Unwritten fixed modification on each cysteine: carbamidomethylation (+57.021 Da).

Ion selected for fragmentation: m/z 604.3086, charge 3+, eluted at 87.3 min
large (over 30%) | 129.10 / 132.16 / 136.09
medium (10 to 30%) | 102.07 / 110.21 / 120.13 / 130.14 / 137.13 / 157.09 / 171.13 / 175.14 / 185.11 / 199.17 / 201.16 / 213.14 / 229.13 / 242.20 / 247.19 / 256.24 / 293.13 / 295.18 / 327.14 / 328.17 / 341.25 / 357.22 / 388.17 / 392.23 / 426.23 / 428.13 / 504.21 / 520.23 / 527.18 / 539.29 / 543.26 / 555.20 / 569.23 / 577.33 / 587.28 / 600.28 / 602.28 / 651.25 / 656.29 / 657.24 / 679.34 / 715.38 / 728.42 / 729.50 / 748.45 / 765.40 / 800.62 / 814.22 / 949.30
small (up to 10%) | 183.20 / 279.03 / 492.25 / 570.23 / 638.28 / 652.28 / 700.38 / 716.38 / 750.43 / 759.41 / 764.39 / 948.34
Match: TPGGDVEYEVLKVEYL - 99%
Chemical formula: C83H127N17O28; Theoretical neutral mass: 1809.9036 Da; Precursor mass error: +0.2 ppm; Share of listed intensity explained: 29%; Bond coverage: 9 of 15; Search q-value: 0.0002; Residues the ladder does not order: T1-P2, G4-D5, Y8-E9, L11-E14
Matched peaks:
| m/z | ion |
|---|---|
| 132.16 | y1+ |
| 136.09 | immonium Y |
| 171.13 | a2+ |
| 199.17 | b2+ |
| 256.24 | b3+ |
| 295.18 | y2+ |
| 428.13 | b5+ |
| 527.18 | b6+ |
| 638.28 | b7-H2O+ |
| 656.29 | b7+ |
| 764.39 | y6+ |
| 948.34 | b9+ |

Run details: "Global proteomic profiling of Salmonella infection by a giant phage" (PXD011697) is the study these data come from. The sample is from Salmonella phage SPN3US. Cells pelleted, boiled in SDS buffer, separated on 12% SDS-PAGE, each lane cut into six slices, reduced (TCEP), alkylated (iodoacetamide), trypsin digested in gel; HPLC-ESI-MS/MS on Orbitrap Fusion Lumos. Experimental condition: material: cells; medium: M9CA medium with glucose. Protease used: trypsin. Instrument: Orbitrap Fusion Lumos. MS2 resolution: low (0.5 m/z tolerance).